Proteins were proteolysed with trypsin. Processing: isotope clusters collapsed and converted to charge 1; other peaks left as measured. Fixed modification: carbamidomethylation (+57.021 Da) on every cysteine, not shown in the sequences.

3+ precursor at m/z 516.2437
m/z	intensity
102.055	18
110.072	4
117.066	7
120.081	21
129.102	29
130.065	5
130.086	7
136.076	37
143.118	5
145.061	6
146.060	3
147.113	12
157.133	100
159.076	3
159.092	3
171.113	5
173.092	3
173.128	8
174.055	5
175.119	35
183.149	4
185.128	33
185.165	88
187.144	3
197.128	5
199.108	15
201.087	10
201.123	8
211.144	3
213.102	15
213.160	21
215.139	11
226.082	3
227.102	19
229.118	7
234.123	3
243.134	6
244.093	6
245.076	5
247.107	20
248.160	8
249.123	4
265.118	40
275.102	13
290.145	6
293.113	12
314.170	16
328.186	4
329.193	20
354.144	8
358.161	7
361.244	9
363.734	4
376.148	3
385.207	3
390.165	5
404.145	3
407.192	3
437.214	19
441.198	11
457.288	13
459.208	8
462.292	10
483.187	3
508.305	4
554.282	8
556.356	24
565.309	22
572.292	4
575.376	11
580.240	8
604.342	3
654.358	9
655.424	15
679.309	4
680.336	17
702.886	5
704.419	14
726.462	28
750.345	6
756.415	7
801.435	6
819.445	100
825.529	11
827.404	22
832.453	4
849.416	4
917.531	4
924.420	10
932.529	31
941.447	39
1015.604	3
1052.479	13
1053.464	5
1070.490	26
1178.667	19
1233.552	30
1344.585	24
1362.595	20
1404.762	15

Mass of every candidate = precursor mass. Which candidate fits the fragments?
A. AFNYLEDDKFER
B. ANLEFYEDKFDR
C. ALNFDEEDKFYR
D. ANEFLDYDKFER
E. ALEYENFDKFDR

Option: E; peptide: ALEYENFDKFDR. b and y ions matched to peaks: 1 for A, 5 for B, 4 for C, 1 for D and 12 for E.

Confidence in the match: 0.99
Peak assignments:
102.055  imm. E
120.081  imm. F
136.076  imm. Y
157.133  a2
175.119  y1
185.128  b2
290.145  y2
314.170  b3
437.214  y3
565.309  y4
680.336  y5
827.404  y6
924.420  y7-NH3
941.447  y7
1052.479  y8-H2O
1053.464  y8-NH3
1070.490  y8
1233.552  y9
1344.585  y10-H2O
1362.595  y10